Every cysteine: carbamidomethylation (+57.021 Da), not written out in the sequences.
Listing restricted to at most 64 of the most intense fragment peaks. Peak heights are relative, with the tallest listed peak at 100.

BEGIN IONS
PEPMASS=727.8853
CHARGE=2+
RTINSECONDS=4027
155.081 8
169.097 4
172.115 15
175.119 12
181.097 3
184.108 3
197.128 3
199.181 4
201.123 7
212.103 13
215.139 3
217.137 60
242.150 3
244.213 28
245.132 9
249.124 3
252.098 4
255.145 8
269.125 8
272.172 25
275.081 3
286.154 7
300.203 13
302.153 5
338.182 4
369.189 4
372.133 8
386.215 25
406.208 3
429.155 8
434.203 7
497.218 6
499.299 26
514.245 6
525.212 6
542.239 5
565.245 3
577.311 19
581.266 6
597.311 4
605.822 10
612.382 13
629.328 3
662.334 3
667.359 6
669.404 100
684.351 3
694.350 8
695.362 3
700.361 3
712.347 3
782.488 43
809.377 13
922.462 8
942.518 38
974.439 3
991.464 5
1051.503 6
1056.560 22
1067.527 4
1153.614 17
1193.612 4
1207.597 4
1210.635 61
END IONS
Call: MIGPNCLGIINPR - 99%
Modified residues: only the fixed ones
Formula: C62H107N19O17S2
Precursor mass error: +1.8 ppm
Matched intensity: 73%
Cleavages seen: 11 of 12
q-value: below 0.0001
Explained peaks: internal GP = 155.081; y1 = 175.119; internal PN-CO = 184.108; internal PN = 212.103; a2 = 217.137; b2 = 245.132; y2-NH3 = 255.145; internal GPN = 269.125; y2 = 272.172; internal NC = 275.081; b3 = 302.153; y3-NH3 = 369.189; internal PNC = 372.133; y3 = 386.215; internal GPNC = 429.155; y4 = 499.299; internal PNCLG = 542.239; y10++ = 577.311; y11-NH3++ = 597.311; y11++ = 605.822; y5 = 612.382; y6 = 669.404; y7 = 782.488; y8 = 942.518; y9 = 1056.560; y10 = 1153.614; y11-NH3 = 1193.612; y11 = 1210.635

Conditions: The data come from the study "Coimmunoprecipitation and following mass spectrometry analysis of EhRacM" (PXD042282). In terms of species, the sample is from Entamoeba histolytica HM-1:IMSS. Conditions of this sample: strain: HM-1:IMSS; material: trophozoites; genotype: empty vector (pEhEx-HA mock); treatment: DSP crosslinking; medium: BIS medium; extract: anti-HA co-immunoprecipitation eluate. Proteins were proteolysed with trypsin. The instrument used was Orbitrap Fusion Lumos.